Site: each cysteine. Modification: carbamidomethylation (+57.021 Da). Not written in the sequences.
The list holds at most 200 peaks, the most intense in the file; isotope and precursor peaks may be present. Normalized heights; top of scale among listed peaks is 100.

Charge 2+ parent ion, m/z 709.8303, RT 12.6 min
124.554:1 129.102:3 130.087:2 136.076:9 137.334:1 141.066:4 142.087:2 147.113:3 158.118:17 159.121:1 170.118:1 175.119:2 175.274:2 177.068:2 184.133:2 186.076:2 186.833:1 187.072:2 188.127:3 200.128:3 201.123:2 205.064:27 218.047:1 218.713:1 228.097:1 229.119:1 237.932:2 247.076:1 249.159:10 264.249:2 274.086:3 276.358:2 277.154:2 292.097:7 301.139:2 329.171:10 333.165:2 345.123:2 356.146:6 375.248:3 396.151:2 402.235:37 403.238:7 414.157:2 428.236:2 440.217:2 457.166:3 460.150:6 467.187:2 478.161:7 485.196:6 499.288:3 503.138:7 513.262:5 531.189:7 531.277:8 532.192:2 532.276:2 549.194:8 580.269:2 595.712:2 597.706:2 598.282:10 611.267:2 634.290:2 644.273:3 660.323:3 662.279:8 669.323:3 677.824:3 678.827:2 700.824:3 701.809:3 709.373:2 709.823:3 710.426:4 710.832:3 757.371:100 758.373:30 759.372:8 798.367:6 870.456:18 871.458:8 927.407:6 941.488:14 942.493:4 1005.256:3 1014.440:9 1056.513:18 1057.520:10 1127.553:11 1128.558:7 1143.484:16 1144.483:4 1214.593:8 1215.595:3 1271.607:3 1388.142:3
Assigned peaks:
147.113	y1 +K
402.235	y4 +PSA
531.277	y5 +E
660.323	y6 +E
757.371	y7 +P
870.456	y8 +L
941.488	y9 +A
1056.513	y10 +D
1127.553	y11 +A
1214.593	y12 +S
1271.607	y13 +G
205.064	b2 +M(ox)G
292.097	b3 +S
478.161	b5 +AD
549.194	b6 +A
662.279	b7 +L
129.102	y1-H2O
130.087	y1-NH3
201.123	y2-NH3
513.262	y5-H2O
141.066	b2-CH4SO
228.097	b3-CH4SO
274.086	b3-H2O
345.123	b4-H2O
460.150	b5-H2O
485.196	b6-CH4SO
531.189	b6-H2O
598.282	b7-CH4SO
644.273	b7-H2O
177.068	a2
634.290	a7
677.824	prec-CH4SO²⁺
700.824	prec-H2O²⁺
709.823	prec²⁺
187.072	int(AD)
356.146	int(PEE)
611.267	int(PEEPSA)
403.238	y4 isotope
532.192	b6-H2O isotope
532.276	y5 isotope
758.373	y7 isotope
759.372	y7 2nd isotope
871.458	y8 isotope
942.493	y9 isotope
1057.520	y10 isotope
1128.558	y11 isotope
1215.595	y12 isotope
Ranking:
#1 M(ox)GSADALPEEPSAK (near certain)
Monoisotopic mass: 1417.6395 Da | Precursor error: +4.6 ppm | Intensity explained: 71% | From protein: Ubiquitin carboxyl-terminal hydrolase 14 (USP14, P54578) | Protein's organism: Homo sapiens

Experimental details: organism=Homo sapiens. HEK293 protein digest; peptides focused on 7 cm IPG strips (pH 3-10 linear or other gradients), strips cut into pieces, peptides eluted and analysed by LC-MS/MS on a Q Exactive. Experimental condition: run type: fraction series; strain: HEK293; material: cells; fraction: 05. Note that fragmentation was by HCD.